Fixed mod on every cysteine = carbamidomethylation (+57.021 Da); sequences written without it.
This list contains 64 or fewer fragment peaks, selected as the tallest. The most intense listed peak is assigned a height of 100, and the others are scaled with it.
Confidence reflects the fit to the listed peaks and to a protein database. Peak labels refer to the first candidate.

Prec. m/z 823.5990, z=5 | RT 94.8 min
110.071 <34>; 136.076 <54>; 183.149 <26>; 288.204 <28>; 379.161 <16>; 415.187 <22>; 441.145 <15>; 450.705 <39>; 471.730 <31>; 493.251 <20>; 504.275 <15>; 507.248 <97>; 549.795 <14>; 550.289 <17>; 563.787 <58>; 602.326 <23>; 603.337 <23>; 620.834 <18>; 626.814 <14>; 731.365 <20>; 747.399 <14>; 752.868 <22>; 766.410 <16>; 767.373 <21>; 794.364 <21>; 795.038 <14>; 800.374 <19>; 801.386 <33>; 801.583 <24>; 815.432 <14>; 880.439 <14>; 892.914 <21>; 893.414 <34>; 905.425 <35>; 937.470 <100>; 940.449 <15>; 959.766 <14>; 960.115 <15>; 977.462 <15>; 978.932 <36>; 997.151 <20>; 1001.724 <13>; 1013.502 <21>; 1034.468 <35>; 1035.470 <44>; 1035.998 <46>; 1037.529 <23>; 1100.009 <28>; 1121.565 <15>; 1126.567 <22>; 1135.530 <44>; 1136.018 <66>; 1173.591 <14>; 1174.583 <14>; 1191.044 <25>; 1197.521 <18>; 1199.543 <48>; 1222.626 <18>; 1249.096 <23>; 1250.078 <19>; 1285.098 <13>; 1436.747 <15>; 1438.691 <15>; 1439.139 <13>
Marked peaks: 288.204 [y2] | 504.275 [y4] | 603.337 [y5] | 766.410 [y6] | 880.439 [y7] | 937.470 [y8] | 1173.591 [y10] | 892.914 [y15++] | 978.932 [y17++] | 1035.470 [y18++] | 1100.009 [y19++] | 1135.530 [y20++] | 1199.543 [y21++] | 1249.096 [y22++] | 471.730 [b8++] | 1013.502 [b9] | 507.248 [b9++] | 1126.567 [b10] | 563.787 [b10++] | 1191.044 [y21-NH3++] | 183.149 [a2] | 379.161 [internal GSYA] | 110.071 [imm. H] | 136.076 [imm. Y] | 893.414 [y15++ 13C]
Top candidate: LPCSFVTHALLGSYAVQAELGDHDTEEHVGNYVSELR
How sure: probable, 90%
Calculated monoisotopic mass: 4112.9538 Da | Error: +1.2 ppm | Matched intensity: 51% | Bond coverage: 17 of 36 | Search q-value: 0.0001 | From protein: Band 4.1-like protein 1 (Epb41l1, Q9WTP0) | Organism: Rattus norvegicus | Precursor neutral mass: 4112.959 Da | Residues the ladder does not order: L1-H8, L11-A15, G21-D22, H23-E27, H28-V29, S34-E35, L36-R37

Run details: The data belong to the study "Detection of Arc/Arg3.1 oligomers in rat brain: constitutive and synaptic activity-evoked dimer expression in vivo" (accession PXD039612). The material is from Rattus norvegicus. The proteins underwent trypsin digestion. Recorded with HCD fragmentation (instrument: Orbitrap Exploris 480).